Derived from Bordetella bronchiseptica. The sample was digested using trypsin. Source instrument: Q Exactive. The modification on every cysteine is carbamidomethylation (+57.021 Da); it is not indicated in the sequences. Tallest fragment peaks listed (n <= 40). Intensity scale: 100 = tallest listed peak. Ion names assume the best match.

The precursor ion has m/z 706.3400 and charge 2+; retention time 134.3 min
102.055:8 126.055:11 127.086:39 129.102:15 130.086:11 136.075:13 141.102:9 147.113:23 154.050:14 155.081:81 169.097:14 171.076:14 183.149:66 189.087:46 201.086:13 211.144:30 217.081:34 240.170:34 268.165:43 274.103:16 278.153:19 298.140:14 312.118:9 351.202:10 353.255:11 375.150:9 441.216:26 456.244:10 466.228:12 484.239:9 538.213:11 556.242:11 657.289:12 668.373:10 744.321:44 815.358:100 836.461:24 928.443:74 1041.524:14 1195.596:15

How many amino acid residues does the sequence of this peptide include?
Length: 13 residues.

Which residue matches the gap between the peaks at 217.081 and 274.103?
A residue mass of 57.021, that of glycine (G), matches the observed gap of 57.022.

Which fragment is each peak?
102.055 immonium E | 127.086 internal GP-CO | 129.102 y1-H2O | 130.086 y1-NH3 | 136.075 immonium Y | 147.113 y1 | 155.081 internal GP | 183.149 internal PI-CO | 189.087 a2 | 211.144 internal PI | 217.081 b2 | 268.165 internal GPI | 274.103 b3 | 278.153 y2 | 375.150 internal ASTD | 441.216 y3 | 456.244 a5 | 466.228 b5-H2O | 484.239 b5 | 556.242 y4 | 657.289 y5 | 744.321 y6 | 815.358 y7 | 928.443 y8 | 1041.524 y9 | 1195.596 y11

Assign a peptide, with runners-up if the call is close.
* SEGPIIASTDYMK, 99%